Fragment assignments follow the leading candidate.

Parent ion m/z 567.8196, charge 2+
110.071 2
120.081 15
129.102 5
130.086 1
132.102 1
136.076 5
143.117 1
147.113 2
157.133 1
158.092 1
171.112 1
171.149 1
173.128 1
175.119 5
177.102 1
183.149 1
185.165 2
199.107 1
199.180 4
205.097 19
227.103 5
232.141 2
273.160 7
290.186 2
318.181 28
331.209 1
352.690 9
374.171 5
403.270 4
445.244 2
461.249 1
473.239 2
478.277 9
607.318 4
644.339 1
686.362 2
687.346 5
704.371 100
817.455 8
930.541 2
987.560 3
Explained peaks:
120.081	Imm-F
143.117	int(GL-CO)
158.092	y1-NH3
171.112	int(GL)
175.119	y1
177.102	a2
199.107	int(PE-CO)
205.097	b2
227.103	int(PE)
232.141	y2
290.186	a3
318.181	b3
331.209	y3
352.690	y6++
374.171	int(PEF)
461.249	y4-NH3
473.239	int(PEFV)
478.277	y4
607.318	y5
686.362	y6-H2O
687.346	y6-NH3
704.371	y6
817.455	y7
930.541	y8
987.560	y9
Likeliest peptide: FGLIPEFVGR (0.99)
Monoisotopic mass: 1133.6233 Da
Mass error: +1.2 ppm
Backbone bonds with an ion: 9 of 9

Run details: Digestion of the proteins employed trypsin. Fragmentation was carried out by HCD, with Orbitrap Exploris 480 as the instrument.